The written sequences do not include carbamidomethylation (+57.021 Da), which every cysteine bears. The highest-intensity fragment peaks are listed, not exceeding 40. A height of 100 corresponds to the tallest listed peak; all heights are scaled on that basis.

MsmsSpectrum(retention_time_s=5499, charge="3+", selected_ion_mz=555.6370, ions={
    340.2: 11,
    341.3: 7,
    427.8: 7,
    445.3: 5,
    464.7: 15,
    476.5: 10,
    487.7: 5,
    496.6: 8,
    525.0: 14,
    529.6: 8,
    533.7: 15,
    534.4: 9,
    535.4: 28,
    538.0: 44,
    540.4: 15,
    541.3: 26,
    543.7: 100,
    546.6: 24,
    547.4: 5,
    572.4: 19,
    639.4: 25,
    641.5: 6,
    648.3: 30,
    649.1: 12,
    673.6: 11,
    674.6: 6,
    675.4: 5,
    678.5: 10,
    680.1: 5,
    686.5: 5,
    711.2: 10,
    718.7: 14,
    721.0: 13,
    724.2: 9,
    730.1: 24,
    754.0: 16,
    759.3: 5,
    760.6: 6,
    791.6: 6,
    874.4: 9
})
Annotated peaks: {"543.7": "y11²⁺", "572.4": "y6", "673.6": "y7", "674.6": "y7 isotope", "678.5": "b5", "686.5": "y13²⁺", "730.1": "y14²⁺", "760.6": "y8", "791.6": "b6", "874.4": "y9"}
Top hit: (carb)-YSERVLNSTGALALK
Match confidence: 85%
Other possibilities: -
Modifications: carbamylation on the N-terminus
Elemental formula: C72H121N21O24
Theoretical neutral mass: 1663.8893 Da
Share of listed intensity explained: 32%
Bond coverage: 8 of 14
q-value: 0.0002
Organism: Bacillus subtilis
Neutral mass: 1663.889 Da
Stretches of unproven order: E3-R4, G10-K15

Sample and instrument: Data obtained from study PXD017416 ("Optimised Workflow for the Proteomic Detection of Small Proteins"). Sample: Bacillus subtilis subsp. subtilis str. 168. Sample conditions: strain: 168 trp+; material: cells; extract: Lys-C digest; method: LTQ Orbitrap Elite, CID. Precursors were fragmented using CID. Fragments were measured at unit resolution, so match them within 0.5 m/z.